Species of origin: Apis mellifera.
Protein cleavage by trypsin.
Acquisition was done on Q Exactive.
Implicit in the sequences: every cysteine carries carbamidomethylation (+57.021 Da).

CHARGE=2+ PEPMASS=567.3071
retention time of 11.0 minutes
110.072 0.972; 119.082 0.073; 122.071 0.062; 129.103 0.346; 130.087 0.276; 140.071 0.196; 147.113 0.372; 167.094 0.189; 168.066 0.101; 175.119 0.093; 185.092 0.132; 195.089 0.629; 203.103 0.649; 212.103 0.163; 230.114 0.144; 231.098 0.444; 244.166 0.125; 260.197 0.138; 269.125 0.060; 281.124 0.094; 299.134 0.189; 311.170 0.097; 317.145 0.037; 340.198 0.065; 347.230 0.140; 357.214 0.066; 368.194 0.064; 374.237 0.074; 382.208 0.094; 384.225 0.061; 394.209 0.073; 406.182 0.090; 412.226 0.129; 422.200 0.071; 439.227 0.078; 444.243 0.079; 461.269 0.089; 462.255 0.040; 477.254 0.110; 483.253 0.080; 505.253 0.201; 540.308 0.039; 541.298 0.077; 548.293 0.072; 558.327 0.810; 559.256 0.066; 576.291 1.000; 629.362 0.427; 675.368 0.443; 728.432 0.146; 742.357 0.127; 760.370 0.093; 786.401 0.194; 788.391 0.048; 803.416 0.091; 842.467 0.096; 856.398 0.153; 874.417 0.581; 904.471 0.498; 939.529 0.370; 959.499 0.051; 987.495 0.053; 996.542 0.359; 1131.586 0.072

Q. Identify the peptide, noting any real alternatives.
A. HGPNVAPSNLK
Chance of being right: 99%

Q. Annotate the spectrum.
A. 576.29 is b6 | 110.07 is imm H | 558.33 is y5 | 195.09 is b2 | 874.42 is b9 | 629.36 is y6 | 147.11 is y1 | 939.53 is y9 | 996.54 is y10 | 129.10 is y1-H2O | 130.09 is y1-NH3 | 505.25 is b5 | 299.13 is int. PSN | 167.09 is a2 | 212.10 is int. PN | 856.40 is b9-H2O | 728.43 is y7 | 260.20 is y2 | 185.09 is int. PS | 742.36 is b8-H2O | 477.25 is a5 | 311.17 is int. PNV | 842.47 is y8 | 281.12 is int. PSN-H2O | 382.21 is int. PNVA | 760.37 is b8 | 406.18 is b4 | 461.27 is y4 | 444.24 is y4-NH3 | 541.30 is y5-NH3 | 374.24 is y3 | 548.29 is a6 | 357.21 is y3-NH3 | 559.26 is b6-NH3 | 368.19 is int. GPNV | 269.13 is int. GPN | 987.50 is b10 | 540.31 is y5-H2O
Apparently also in the isolation window: TETQVNDSLK [z=2] - 231.10 is b2 | 347.23 is y3 | 462.26 is y4 | 675.37 is y6 | 904.47 is y8